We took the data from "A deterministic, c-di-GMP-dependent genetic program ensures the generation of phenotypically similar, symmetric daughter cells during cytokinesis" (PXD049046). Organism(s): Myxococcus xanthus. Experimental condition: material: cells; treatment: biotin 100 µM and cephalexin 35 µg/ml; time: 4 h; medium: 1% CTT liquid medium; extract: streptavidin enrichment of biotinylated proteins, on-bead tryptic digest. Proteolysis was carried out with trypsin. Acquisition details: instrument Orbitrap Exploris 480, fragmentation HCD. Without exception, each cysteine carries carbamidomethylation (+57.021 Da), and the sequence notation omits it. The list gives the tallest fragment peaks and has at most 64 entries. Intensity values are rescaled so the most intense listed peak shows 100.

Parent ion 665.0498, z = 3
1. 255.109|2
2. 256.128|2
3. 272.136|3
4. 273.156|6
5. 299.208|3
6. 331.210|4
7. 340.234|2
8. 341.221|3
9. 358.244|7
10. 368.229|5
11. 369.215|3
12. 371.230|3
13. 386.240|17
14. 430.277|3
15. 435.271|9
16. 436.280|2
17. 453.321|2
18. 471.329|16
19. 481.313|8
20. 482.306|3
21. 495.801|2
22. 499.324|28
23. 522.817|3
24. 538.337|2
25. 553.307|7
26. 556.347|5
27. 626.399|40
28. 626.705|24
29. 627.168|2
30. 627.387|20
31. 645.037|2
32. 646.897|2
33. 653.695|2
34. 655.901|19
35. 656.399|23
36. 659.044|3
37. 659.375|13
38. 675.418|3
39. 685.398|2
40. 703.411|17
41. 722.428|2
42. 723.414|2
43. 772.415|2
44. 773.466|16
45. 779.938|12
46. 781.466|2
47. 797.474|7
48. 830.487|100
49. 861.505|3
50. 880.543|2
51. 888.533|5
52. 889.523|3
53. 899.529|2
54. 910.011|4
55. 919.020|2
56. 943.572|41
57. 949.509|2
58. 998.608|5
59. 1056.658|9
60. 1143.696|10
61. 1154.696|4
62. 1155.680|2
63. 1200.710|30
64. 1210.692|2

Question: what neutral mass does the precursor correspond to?
1992.128 Da, obtained as 3 × (m/z − 1.00728).

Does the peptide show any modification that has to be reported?
Nope.

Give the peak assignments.
b(2)-NH3 at 255.11, b(2) at 272.14, y(3) at 435.27, y(8)++ at 522.82, b(9)++ at 553.31, y(15)+++ at 626.71, precursor-H2O+++ at 659.04, precursor-NH3+++ at 659.38, b(12)++ at 722.43, b(6) at 723.41, y(6)-H2O at 773.47, b(13)++ at 779.94, y(13)++ at 797.47, y(14)++ at 861.51, y(7) at 888.53, b(15)++ at 910.01, b(8) at 949.51

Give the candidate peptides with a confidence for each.
DRQPLIPERPIKDIFR
Probability: 99%
Probable second peptide in the scan: KGSLIGFPVVGVR (2+), giving b(3) at 273.16, y(3) at 331.21, b(4) at 386.24, y(4) at 430.28, b(5) at 499.32, b(6) at 556.35, y(6) at 626.40, b(7) at 703.41, y(8) at 830.49, b(9) at 899.53, y(9) at 943.57, b(10) at 998.61, y(10) at 1056.66, b(12) at 1154.70, y(12) at 1200.71